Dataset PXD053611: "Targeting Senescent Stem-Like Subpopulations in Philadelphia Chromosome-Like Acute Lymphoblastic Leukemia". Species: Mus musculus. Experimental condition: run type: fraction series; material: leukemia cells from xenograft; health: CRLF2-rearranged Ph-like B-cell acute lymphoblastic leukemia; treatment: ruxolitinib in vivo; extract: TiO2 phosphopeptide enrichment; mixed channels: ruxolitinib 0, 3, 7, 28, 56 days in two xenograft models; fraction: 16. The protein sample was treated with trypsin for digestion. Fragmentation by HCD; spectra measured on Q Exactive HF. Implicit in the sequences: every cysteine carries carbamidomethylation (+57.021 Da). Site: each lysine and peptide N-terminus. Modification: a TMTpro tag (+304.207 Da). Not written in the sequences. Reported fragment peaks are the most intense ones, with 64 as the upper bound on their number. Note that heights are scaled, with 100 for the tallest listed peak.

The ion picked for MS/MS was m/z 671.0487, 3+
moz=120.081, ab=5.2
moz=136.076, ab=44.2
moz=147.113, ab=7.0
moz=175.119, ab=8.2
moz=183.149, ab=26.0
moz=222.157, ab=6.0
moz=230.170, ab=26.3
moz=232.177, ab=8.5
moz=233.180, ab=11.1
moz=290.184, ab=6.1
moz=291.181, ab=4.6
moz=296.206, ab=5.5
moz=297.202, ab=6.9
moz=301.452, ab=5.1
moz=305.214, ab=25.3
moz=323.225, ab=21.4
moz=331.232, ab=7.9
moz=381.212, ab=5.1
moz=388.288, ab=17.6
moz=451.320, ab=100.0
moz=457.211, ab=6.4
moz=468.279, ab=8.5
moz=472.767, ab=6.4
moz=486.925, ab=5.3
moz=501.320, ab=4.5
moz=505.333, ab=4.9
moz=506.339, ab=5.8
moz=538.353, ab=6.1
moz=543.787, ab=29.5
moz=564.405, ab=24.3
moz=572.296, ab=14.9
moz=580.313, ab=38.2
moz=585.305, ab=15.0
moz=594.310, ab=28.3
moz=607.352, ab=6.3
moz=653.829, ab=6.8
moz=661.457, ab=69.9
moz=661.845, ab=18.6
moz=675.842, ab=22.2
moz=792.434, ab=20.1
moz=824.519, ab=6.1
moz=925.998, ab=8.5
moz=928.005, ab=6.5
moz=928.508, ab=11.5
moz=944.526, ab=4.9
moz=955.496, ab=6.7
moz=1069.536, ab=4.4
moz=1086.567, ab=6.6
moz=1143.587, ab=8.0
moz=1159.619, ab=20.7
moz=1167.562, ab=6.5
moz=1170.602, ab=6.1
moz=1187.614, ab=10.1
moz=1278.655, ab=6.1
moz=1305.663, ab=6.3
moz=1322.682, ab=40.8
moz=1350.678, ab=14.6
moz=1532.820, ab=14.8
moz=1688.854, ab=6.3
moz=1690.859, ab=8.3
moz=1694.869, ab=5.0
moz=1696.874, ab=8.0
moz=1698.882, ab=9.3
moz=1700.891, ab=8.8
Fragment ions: 136.08 is Imm-Y, 305.21 is cleaved tag, 331.23 is y(3)++, 451.32 is y(1), 468.28 is b(1), 543.79 is b(6)++, 564.41 is y(2), 585.31 is b(7)-H2O++, 594.31 is b(7)++, 607.35 is b(2)-NH3, 661.46 is y(3), 675.84 is b(8)++, 792.43 is b(4)-NH3, 824.52 is y(4), 955.50 is b(5)-NH3, 1069.54 is b(6)-NH3, 1086.57 is b(6), 1159.62 is a(7), 1187.61 is b(7), 1322.68 is a(8), 1350.68 is b(8)
Call: YRGQYNTYPIK (99%)
Modifications: only the fixed ones
Elemental formula: C81[13C]14H145N19[15N]4O24
Calculated mass: 2010.1184 Da
Cleavages seen: 6 of 10
Stretches of unproven order: R2-N6